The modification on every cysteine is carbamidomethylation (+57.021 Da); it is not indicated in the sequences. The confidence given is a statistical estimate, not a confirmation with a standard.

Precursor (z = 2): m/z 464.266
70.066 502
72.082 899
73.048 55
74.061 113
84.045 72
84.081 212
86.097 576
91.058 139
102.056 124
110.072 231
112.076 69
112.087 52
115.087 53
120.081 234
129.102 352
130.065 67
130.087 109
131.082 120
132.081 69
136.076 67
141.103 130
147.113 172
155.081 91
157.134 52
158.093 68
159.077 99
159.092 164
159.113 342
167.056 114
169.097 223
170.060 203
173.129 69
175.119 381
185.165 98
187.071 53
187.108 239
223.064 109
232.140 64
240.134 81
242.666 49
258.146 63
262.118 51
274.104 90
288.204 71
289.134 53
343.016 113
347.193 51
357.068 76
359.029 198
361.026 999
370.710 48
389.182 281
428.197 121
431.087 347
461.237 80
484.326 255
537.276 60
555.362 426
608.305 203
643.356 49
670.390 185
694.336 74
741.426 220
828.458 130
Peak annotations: [(175.119, "y1 +R"), (484.326, "y4 +PLV"), (242.666, "y4(2+)"), (555.362, "y5 +A"), (670.390, "y6 +D"), (741.426, "y7 +A"), (828.458, "y8 +S"), (187.108, "b2 +VS"), (258.146, "b3 +A"), (158.093, "y1-17"), (169.097, "b2-18"), (240.134, "b3-18"), (159.113, "a2"), (131.082, "internal SA-28"), (159.077, "internal SA"), (187.071, "internal AD"), (274.104, "internal SAD"), (70.066, "imm. P"), (72.082, "imm. V"), (86.097, "imm. L/I"), (112.087, "imm. R-17")]
Proposed peptides:
1. VSADAPLVR	0.99
Modifications: none; Elemental formula: C40H70N12O13; Calculated monoisotopic mass: 926.5185 Da; Explained intensity: 45%; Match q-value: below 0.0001; From protein: DNA replication and repair protein RecF (recF, Q0RUP6); Protein positions: 54-62; Observed mass: 926.517 Da

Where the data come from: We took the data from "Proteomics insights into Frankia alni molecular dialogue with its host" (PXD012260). The sample derives from Frankia alni ACN14a. Sample conditions: strain: ACN14a. The enzyme used for digestion was trypsin. Run on Q Exactive.